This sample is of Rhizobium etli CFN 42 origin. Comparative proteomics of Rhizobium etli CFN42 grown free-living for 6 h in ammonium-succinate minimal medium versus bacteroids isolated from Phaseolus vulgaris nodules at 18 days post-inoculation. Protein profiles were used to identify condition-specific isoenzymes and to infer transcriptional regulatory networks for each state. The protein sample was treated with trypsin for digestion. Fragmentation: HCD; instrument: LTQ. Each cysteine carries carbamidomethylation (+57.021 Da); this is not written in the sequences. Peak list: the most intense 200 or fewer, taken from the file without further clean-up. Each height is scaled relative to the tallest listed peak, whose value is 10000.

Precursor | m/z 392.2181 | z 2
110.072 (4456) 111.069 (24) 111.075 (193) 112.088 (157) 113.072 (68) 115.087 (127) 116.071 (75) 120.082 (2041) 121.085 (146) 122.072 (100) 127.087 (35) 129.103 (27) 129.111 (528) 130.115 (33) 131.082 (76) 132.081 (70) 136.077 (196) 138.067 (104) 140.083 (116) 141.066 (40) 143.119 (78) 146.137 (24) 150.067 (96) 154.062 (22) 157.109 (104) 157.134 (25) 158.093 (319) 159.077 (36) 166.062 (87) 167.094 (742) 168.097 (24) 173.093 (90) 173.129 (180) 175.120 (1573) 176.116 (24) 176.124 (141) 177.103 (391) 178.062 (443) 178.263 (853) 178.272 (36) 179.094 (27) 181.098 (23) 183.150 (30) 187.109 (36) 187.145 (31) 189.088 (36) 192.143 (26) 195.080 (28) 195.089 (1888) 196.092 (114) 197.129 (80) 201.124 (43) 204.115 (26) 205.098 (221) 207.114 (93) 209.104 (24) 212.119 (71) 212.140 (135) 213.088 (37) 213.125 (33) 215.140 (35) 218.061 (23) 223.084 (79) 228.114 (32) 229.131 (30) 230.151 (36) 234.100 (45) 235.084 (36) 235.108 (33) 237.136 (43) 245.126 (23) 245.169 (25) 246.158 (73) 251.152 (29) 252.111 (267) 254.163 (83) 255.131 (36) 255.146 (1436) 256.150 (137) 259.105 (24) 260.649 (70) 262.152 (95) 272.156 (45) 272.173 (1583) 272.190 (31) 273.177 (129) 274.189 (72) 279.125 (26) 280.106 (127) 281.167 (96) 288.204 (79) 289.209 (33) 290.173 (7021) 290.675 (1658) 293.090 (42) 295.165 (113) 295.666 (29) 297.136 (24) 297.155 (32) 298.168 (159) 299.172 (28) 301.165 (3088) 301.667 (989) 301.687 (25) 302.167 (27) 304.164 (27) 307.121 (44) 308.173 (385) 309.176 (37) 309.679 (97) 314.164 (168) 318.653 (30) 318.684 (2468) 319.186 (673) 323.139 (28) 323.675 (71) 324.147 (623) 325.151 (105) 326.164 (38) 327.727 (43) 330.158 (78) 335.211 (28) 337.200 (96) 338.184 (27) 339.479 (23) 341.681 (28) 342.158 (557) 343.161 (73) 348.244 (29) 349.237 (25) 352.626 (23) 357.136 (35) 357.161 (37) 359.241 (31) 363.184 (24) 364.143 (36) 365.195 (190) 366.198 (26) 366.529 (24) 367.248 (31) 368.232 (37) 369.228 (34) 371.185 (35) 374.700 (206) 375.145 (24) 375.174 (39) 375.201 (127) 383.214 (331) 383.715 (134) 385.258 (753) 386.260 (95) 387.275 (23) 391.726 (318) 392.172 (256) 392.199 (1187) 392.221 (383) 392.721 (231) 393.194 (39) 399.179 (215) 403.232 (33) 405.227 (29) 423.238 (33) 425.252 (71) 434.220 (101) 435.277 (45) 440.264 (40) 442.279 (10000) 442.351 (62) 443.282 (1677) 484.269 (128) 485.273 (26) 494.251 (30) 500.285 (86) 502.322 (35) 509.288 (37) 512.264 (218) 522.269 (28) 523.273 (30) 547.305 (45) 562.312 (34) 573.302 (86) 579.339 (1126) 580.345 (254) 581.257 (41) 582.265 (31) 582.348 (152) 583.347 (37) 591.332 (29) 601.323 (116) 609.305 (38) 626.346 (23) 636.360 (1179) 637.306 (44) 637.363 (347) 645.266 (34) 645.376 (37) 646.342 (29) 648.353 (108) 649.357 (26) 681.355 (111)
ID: FGHGLPR, probability 99%
Calculated mass: 782.4188 Da
Intensity explained: 76%
Taxon: Rhizobium etli
Observed mass: 782.422 Da
Marked peaks: immonium H 110.072; immonium H isotope 111.075; immonium R-NH3 112.088; immonium F 120.082; immonium F isotope 121.085; y1-H2O+ 157.109; y1-NH3+ 158.093; int(GH-CO) 167.094; int(GH-CO) isotope 168.097; y1+ 175.120; y1+ isotope 176.124; a2+ 177.103; int(GH) 195.089; int(GH) isotope 196.092; b2+ 205.098; int(GHG) 252.111; y2-H2O+ 254.163; y2-NH3+ 255.146; y2-NH3+ isotope 256.150; y2+ 272.173; y2+ isotope 273.177; y5++ 290.173; y5++ isotope 290.675; int(HGL) 308.173; int(HGL) isotope 309.176; a3+ 314.164; y6++ 318.684; y6++ isotope 319.186; b3-H2O+ 324.147; b3-H2O+ isotope 325.151; b3+ 342.158; b3+ isotope 343.161; int(GHGL) 365.195; int(GHGL) isotope 366.198; y3-H2O+ 367.248; y3-NH3+ 368.232; a4+ 371.185; precursor-H2O++ 383.214; precursor-H2O++ isotope 383.715; y3+ 385.258; y3+ isotope 386.260; precursor++ 392.221; precursor++ isotope 392.721; b4+ 399.179; int(HGLP) 405.227; y4-NH3+ 425.252; y4+ 442.279; y4+ isotope 443.282; a5+ 484.269; a5+ isotope 485.273; b5-H2O+ 494.251; b5+ 512.264; y5-NH3+ 562.312; y5+ 579.339; y5+ isotope 580.345; y6+ 636.360; y6+ isotope 637.363